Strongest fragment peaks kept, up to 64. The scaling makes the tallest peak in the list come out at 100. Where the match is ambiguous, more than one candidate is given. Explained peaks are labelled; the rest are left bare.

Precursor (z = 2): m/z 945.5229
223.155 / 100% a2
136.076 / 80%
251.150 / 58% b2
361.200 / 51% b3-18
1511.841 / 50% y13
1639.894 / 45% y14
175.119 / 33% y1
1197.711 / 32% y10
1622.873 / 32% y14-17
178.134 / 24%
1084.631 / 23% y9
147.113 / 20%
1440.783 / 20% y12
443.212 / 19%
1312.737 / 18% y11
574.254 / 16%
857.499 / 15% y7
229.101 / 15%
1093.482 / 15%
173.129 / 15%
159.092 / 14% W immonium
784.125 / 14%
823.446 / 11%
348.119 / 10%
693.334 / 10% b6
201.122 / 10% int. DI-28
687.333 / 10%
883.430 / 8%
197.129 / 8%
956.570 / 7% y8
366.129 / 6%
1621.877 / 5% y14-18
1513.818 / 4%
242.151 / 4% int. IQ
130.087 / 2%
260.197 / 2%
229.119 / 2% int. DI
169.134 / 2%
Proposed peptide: HIQAQDIQVGNIVWLR (firm)
PTMs: none | Calculated mass: 1889.0272 Da | Precursor mass error: +2.2 ppm | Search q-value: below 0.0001

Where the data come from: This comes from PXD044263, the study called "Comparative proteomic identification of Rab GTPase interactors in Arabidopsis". The sample originates from Arabidopsis thaliana. Experimental condition: strain: Col-0; material: roots; treatment: naphthyl acetic acid; dose: 5 µM; time: 3 days after treatment (17 days growth); medium: 0.3x Murashige and Skoog, 1% sucrose, liquid; extract: anti-GFP co-immunoprecipitation of crosslinked microsomes. The enzyme used for digestion was trypsin. Analysis was carried out on Q Exactive.